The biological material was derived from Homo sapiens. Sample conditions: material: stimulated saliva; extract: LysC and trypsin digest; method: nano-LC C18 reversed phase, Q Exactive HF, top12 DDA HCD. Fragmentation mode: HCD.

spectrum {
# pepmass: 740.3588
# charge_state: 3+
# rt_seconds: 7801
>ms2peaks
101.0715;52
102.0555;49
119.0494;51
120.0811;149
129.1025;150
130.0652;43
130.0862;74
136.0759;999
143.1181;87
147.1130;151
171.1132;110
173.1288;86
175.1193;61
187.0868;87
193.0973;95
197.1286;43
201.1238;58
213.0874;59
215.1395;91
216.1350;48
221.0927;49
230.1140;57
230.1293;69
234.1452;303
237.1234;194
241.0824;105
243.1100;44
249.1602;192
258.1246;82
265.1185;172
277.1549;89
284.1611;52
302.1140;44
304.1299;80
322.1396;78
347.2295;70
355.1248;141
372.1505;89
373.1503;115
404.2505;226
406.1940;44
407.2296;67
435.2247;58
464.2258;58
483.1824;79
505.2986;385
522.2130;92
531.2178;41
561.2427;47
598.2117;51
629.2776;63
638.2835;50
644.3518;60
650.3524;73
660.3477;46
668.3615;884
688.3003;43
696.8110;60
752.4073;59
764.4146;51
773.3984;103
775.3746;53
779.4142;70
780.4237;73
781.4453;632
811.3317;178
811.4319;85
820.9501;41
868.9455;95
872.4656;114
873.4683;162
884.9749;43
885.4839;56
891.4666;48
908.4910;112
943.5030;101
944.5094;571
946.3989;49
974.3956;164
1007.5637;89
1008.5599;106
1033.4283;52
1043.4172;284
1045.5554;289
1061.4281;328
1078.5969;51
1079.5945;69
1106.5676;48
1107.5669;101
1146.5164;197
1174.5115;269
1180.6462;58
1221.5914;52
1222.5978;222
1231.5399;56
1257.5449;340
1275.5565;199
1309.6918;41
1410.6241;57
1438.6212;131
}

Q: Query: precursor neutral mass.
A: Take the m/z, subtract 1.00728, multiply what remains by 3, and you get 2218.055 Da.

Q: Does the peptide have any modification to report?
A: Yes; cyclisation to pyroglutamate on the N-terminus.

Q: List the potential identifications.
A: [-17.0265]-QENQDGRYSLTYIYTGLSK (prob. 0.99)

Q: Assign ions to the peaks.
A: [(147.1130, "y1"), (234.1452, "y2"), (347.2295, "y3"), (404.2505, "y4"), (505.2986, "y5"), (668.3615, "y6"), (781.4453, "y7"), (944.5094, "y8"), (1045.5554, "y9"), (811.4319, "y14++"), (868.9455, "y15++"), (241.0824, "b2"), (355.1248, "b3"), (483.1824, "b4"), (598.2117, "b5"), (811.3317, "b7"), (974.3956, "b8"), (1061.4281, "b9"), (531.2178, "b9++"), (1174.5115, "b10"), (1275.5565, "b11"), (638.2835, "b11++"), (1438.6212, "b12"), (129.1025, "y1-H2O"), (130.0862, "y1-NH3"), (216.1350, "y2-H2O"), (650.3524, "y6-H2O"), (764.4146, "y7-NH3"), (1043.4172, "b9-H2O"), (522.2130, "b9-H2O++"), (1257.5449, "b11-H2O"), (629.2776, "b11-H2O++"), (213.0874, "a2"), (946.3989, "a8"), (1033.4283, "a9"), (1146.5164, "a10"), (1410.6241, "a12"), (143.1181, "int. GL-CO"), (171.1132, "int. GL"), (173.1288, "int. SL-CO"), (197.1286, "int. LT-H2O"), (201.1238, "int. SL"), (215.1395, "int. LT"), (237.1234, "int. TY-CO"), (243.1100, "int. NQ"), (249.1602, "int. YI-CO"), (265.1185, "int. TY"), (277.1549, "int. YI"), (304.1299, "int. YTG-H2O"), (322.1396, "int. YTG"), (372.1505, "int. ENQ"), (435.2247, "int. IYTG"), (464.2258, "int. GRYS"), (101.0715, "Q immonium"), (102.0555, "E immonium"), (136.0759, "Y immonium")]